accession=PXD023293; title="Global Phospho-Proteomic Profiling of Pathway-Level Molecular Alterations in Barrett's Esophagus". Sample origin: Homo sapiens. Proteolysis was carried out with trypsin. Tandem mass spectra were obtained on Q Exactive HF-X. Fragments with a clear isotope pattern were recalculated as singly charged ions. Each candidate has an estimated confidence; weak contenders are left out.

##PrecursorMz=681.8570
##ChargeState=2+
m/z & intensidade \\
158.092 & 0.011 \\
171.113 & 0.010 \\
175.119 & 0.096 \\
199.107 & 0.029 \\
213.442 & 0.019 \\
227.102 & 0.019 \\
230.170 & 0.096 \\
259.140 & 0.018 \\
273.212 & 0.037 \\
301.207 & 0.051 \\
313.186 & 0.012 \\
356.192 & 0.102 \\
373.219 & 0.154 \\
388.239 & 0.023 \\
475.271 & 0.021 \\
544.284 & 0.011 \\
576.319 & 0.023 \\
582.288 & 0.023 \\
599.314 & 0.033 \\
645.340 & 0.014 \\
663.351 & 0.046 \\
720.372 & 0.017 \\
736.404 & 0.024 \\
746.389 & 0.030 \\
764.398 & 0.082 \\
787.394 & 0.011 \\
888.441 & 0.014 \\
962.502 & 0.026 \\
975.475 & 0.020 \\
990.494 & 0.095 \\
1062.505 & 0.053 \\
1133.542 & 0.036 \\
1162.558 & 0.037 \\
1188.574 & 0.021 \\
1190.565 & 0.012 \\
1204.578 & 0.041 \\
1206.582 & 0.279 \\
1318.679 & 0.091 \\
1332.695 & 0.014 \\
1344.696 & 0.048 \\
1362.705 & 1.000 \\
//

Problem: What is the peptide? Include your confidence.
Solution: (+229.16)-ASSTSTPEPTR
Match confidence: high

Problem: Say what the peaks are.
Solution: 175.12 is y_1, 373.22 is y_3, 599.31 is y_5, 787.39 is y_7, 888.44 is y_8, 975.48 is y_9, 1062.51 is y_10, 301.21 is b_1, 388.24 is b_2, 475.27 is b_3, 576.32 is b_4, 663.35 is b_5, 764.40 is b_6, 990.49 is b_8, 158.09 is y_1-NH3, 259.14 is y_2-NH3, 356.19 is y_3-NH3, 582.29 is y_5-NH3, 645.34 is b_5-H2O, 746.39 is b_6-H2O, 273.21 is a_1, 736.40 is a_6, 962.50 is a_8, 1362.71 is precursor, 230.17 is whole tag

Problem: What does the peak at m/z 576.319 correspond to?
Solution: You are looking at b_4 at m/z 576.319, which corresponds to the first 4 residues (ASST), charge 1+.

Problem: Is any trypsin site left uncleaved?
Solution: No, none.